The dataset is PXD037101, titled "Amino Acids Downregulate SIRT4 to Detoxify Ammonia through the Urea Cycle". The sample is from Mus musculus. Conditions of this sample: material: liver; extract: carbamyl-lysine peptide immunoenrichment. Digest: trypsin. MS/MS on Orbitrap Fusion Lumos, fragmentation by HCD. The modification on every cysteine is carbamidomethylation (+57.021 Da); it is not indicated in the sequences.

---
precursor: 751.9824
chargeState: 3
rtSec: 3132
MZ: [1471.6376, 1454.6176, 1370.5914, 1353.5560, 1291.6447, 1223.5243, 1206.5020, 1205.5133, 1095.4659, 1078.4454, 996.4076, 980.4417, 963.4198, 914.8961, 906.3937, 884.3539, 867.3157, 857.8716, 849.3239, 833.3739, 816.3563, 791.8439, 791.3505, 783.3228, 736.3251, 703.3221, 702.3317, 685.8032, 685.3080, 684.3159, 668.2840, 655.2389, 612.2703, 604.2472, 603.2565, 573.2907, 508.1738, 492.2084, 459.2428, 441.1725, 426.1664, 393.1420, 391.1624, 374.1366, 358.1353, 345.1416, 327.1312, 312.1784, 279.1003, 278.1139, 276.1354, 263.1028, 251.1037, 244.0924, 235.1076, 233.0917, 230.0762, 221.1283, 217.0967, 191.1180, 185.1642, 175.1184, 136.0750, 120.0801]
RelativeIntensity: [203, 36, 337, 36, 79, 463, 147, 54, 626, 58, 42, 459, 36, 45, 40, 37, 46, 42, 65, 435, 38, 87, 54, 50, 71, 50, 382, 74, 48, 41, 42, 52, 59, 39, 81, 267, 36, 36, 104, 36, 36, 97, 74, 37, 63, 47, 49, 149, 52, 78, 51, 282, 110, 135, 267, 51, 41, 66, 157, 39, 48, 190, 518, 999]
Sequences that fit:
* FDYNDQTFQDFMENFHR: 0.99
Mods: none | Molecular formula: C101H132N26O32S | Monoisotopic mass: 2252.9222 Da | Precursor mass error: +1.4 ppm | Matched intensity: 90% | Bonds covered: 15 of 16 | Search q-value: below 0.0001 | Organism: Mus musculus | Order not fixed by the main ion series: F1-D2
Explained peaks: 120.0801 [imm(F)], 136.0750 [imm(Y)], 175.1184 [y1], 230.0762 [int ND], 235.1076 [a2], 244.0924 [int DQ], 251.1037 [int DY-CO], 263.1028 [b2], 276.1354 [int FQ], 278.1139 [int YN], 279.1003 [int DY], 312.1784 [y2], 327.1312 [int DQT-H2O], 345.1416 [int DQT], 358.1353 [int NDQ], 391.1624 [int FQD], 393.1420 [int DYN], 426.1664 [b3], 459.2428 [y3], 492.2084 [int DQTF], 573.2907 [y4], 603.2565 [y9-H2O^2+], 612.2703 [y9^2+], 655.2389 [b5], 684.3159 [y5-H2O], 685.3080 [y5-NH3], 685.8032 [y10^2+], 702.3317 [y5], 736.3251 [y11^2+], 791.3505 [y12-H2O^2+], 791.8439 [y12-NH3^2+], 816.3563 [y6-NH3], 833.3739 [y6], 857.8716 [y13^2+], 867.3157 [b7-NH3], 884.3539 [b7], 914.8961 [y14^2+], 963.4198 [y7-NH3], 980.4417 [y7], 996.4076 [y15^2+], 1078.4454 [y8-NH3], 1095.4659 [y8], 1205.5133 [y9-H2O], 1206.5020 [y9-NH3], 1223.5243 [y9], 1353.5560 [y10-NH3], 1370.5914 [y10], 1454.6176 [y11-NH3], 1471.6376 [y11]